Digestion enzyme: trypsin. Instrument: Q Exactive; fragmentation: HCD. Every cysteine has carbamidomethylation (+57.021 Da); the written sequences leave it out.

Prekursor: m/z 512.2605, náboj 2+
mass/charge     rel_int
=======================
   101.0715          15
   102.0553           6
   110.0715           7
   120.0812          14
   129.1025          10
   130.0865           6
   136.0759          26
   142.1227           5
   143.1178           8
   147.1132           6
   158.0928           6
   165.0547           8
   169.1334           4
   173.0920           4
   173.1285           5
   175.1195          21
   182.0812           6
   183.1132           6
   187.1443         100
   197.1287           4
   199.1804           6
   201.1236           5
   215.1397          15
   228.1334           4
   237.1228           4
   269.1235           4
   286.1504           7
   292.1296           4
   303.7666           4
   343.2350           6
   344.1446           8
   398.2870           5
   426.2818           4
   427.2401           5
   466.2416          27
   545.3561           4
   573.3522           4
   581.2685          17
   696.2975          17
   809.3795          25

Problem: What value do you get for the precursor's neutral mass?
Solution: 1022.506 Da, where the mass equals 2 times (m/z − 1.00728).

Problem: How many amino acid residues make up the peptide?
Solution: A total of 8 residues.

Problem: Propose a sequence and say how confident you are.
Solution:
- TLLDDYQR | high, 99%

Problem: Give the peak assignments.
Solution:
imm Q: 101.0715
imm Y: 136.0759
y1-NH3: 158.0928
y1: 175.1195
a2: 187.1443
b2-H2O: 197.1287
b2: 215.1397
y2-NH3: 286.1504
internal YQ: 292.1296
internal LDD: 344.1446
y3: 466.2416
y4: 581.2685
y5: 696.2975
y6: 809.3795

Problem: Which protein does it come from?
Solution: alpha-glucosidase (Mal-A6, A1Z7F1), residues 296 to 303; the same sequence is also encoded elsewhere (other genes: 3).